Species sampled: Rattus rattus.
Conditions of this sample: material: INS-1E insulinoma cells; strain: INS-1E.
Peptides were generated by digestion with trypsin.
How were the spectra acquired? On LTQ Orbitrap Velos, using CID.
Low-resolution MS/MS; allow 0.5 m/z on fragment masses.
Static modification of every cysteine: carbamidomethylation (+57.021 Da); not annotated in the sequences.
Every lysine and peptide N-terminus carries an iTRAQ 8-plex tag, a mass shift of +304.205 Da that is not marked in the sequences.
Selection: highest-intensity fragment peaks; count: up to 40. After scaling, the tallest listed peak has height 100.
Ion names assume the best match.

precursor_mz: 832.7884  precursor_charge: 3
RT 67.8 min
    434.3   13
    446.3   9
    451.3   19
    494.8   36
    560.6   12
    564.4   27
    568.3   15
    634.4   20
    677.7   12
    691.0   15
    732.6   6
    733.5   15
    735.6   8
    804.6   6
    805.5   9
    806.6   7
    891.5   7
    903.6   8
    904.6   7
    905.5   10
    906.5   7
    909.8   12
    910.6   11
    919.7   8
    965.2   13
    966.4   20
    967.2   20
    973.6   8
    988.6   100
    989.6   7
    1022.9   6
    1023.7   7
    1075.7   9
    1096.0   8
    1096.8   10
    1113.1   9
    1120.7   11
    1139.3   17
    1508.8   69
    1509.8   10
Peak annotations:
- y6, 568.3
- y9 +PPE, 891.5
- y9(2+), 446.3
- y10 +P, 988.6
- y10(2+), 494.8
- b1 +E, 434.3
- b6, 973.6
- b7 +F, 1120.7
- b8(2+) +F, 634.4
- b9(2+) +L, 691.0
- b10 +Q, 1508.8
- b14(2+), 965.2
- b18(2+), 1113.1
- y10 iso1, 989.6
- b10 iso1, 1509.8
First choice: EPSLLEFFLQPPPEPGAAPR (0.90)
PTMs: only the fixed ones | Molecular formula: C110[13C]7H178N27[15N]O32 | Mass error: +2.7 ppm | Share of listed intensity explained: 55% | Bond coverage: 9 of 19 | Protein match: FHF complex subunit HOOK-interacting protein 1B (Fhip1b, Q66H54) | Residues: 190-209 | Measured neutral mass: 2495.343 Da | Order not fixed by the main ion series: P2-E6, P12-E14, P15-A18, P19-R20